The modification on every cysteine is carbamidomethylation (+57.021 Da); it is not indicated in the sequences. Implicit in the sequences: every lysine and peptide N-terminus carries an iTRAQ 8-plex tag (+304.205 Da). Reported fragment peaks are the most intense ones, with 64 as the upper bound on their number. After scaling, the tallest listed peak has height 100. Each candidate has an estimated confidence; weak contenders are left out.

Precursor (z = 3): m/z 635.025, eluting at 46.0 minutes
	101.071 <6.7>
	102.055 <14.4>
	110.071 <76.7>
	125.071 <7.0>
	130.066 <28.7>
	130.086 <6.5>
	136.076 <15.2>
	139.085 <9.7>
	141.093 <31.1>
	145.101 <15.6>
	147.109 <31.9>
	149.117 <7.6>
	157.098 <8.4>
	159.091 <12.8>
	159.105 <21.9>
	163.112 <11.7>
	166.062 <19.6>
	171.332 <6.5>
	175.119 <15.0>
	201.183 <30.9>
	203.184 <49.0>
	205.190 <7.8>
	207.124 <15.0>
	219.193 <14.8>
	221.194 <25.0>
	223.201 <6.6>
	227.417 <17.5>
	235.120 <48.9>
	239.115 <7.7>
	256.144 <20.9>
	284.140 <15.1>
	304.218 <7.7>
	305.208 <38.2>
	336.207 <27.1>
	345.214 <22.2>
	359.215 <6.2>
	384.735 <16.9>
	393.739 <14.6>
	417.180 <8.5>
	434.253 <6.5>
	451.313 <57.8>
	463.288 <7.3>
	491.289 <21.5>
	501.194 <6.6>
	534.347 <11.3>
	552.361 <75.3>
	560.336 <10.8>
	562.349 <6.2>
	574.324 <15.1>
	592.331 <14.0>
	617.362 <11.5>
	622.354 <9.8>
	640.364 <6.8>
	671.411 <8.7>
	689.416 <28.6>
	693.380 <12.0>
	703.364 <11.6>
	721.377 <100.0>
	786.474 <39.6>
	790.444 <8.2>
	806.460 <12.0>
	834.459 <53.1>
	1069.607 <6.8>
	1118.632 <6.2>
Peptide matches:
- WTELPWPHTK (confident)
Mods: only the fixed ones; Elemental formula: C77[13C]14H135N21[15N]2O21; Monoisotopic mass: 1902.0613 Da; Bond coverage: 8 of 9; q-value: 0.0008; Measured neutral mass: 1902.053 Da; Order not fixed by the main ion series: P5-W6
Assigned peaks:
102.055 → imm E
110.071 → imm H
159.091 → imm W
305.208 → cleaved tag
336.207 → y3-H2O++
345.214 → y3++
384.735 → y4-H2O++
393.739 → y4++
451.313 → y1
463.288 → a1
491.289 → b1
534.347 → y2-H2O
552.361 → y2
574.324 → b2-H2O
592.331 → b2
671.411 → y3-H2O
689.416 → y3
693.380 → a3
703.364 → b3-H2O
721.377 → b3
786.474 → y4
806.460 → a4
834.459 → b4
1069.607 → y6

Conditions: Sample species: Capra hircus. The sample: strain: Anhui white goat; material: ovary; itraq mix: prepubertal and pubertal ovaries. The proteins had been digested by trypsin. Measurements were performed with Q Exactive HF as the instrument.